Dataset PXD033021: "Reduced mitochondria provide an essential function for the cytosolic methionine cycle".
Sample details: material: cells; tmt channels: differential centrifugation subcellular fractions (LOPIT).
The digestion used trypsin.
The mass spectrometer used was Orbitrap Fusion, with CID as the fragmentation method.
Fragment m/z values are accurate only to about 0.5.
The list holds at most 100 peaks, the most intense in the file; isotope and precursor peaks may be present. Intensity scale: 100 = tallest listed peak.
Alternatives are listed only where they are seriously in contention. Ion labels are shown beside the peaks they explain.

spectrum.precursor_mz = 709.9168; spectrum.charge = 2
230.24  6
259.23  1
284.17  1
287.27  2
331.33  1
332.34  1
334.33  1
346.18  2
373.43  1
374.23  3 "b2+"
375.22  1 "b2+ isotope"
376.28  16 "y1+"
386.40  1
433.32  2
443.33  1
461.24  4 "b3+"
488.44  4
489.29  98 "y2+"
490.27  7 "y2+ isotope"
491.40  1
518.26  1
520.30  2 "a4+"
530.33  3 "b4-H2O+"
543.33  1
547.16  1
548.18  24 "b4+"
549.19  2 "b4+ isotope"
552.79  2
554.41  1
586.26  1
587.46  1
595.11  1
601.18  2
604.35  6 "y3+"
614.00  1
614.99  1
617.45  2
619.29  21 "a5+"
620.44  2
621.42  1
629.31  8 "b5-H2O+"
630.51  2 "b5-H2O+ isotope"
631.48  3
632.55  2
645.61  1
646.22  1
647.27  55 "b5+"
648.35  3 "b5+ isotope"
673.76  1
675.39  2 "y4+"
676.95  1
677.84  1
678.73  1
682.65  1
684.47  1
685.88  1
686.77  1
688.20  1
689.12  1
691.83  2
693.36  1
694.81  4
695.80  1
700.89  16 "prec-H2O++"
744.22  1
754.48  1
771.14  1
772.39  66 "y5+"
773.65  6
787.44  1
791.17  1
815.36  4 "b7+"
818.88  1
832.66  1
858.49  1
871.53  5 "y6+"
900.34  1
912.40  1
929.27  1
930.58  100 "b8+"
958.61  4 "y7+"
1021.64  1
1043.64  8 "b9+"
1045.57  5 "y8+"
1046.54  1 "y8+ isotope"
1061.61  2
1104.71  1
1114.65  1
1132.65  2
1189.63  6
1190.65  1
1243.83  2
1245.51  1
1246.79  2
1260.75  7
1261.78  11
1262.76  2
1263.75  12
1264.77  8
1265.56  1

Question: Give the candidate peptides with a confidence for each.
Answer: (tmt)-GSSSVPADIK(tmt)
Confidence: very high, 99%
Alternatives: none found

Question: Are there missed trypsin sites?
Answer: Missed cleavages: none.

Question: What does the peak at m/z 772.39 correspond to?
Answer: The m/z 772.39 peak is y5+, meaning the last 5 residues (PADIK), charge 1+.